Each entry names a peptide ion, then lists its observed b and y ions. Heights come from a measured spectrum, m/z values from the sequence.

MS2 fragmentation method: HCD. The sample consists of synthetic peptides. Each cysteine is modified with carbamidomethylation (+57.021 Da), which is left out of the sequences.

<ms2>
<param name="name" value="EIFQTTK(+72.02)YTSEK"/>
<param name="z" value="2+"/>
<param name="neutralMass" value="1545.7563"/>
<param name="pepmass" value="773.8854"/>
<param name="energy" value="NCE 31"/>
<mzs>147.11 243.13 276.16 363.19 390.20 464.24 464.73 518.26 579.29 619.31 627.30 636.31 652.82 720.36 827.41 928.46 1029.51 1157.57 1184.58 1304.64</mzs>
<intensities>38 94 7 33 14 69 2 10 4 3 60 10 1 2 37 67 100 23 2 56</intensities>
<label>"y1" "b2" "y2" "y3" "b3" "y4" "y7²⁺" "b4" "y9²⁺" "b5" "y5" "b10²⁺" "y10²⁺" "b6" "y6" "y7" "y8" "y9" "b9" "y10"</label>
</ms2>

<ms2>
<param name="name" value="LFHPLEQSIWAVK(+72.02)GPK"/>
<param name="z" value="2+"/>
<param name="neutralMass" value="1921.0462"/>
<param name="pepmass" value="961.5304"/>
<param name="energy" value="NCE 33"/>
<mzs>147.11 244.17 301.19 398.22 501.30 600.37 671.41 762.92 831.45 857.49 865.46 970.57 1057.60 1185.66 1314.71 1322.69 1427.79 1524.84</mzs>
<intensities>12 13 27 100 37 14 19 11 16 24 7 8 13 8 18 6 12 89</intensities>
<label>"y1" "y2" "y3" "b3" "y4" "y5" "y6" "y13²⁺" "y14²⁺" "y7" "b7" "y8" "y9" "y10" "y11" "b11" "y12" "y13"</label>
</ms2>

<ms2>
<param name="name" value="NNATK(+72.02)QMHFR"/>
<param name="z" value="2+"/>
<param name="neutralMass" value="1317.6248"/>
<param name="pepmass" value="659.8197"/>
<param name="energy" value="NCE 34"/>
<mzs>175.12 229.09 300.13 322.19 459.25 459.73 545.78 590.29 601.29 718.35 918.46 1019.51 1090.55</mzs>
<intensities>98 64 40 53 53 14 20 41 23 66 96 100 69</intensities>
<label>"y1" "b2" "b3" "y2" "y3" "y6²⁺" "y8²⁺" "y4" "b5" "y5" "y6" "y7" "y8"</label>
</ms2>

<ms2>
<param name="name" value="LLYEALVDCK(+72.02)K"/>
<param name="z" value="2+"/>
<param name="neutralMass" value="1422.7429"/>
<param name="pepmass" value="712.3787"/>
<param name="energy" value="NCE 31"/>
<mzs>147.11 227.18 347.23 390.24 517.76 519.28 590.32 721.35 1197.58</mzs>
<intensities>49 100 32 18 1 17 22 2 4</intensities>
<label>"y1" "b2" "y2" "b3" "y8²⁺" "b4" "b5" "y5" "y9"</label>
</ms2>

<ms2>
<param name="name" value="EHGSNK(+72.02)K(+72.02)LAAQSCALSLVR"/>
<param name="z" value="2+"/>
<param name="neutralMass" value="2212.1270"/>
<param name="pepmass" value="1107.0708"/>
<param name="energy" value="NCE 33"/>
<mzs>175.12 267.11 274.19 324.13 387.27 474.30 525.21 658.42 725.32 925.44 1038.52 1947.03</mzs>
<intensities>56 100 14 33 17 41 23 21 34 36 36 14</intensities>
<label>"y1" "b2" "y2" "b3" "y3" "y4" "b5" "y6" "b6" "b7" "b8" "y17"</label>
</ms2>

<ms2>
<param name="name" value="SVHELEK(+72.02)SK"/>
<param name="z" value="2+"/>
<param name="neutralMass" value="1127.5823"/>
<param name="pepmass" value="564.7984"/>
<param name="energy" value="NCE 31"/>
<mzs>147.11 227.11 234.14 324.17 348.17 403.22 434.26 453.21 471.75 521.28 563.30 676.39 695.34 805.43 895.45 942.49 1041.56</mzs>
<intensities>18 2 13 17 2 1 8 11 100 7 7 18 2 26 2 15 1</intensities>
<label>"y1" "b4²⁺" "y2" "b3" "b6²⁺" "y6²⁺" "y3" "b4" "y7²⁺" "y8²⁺" "y4" "y5" "b6" "y6" "b7" "y7" "y8"</label>
</ms2>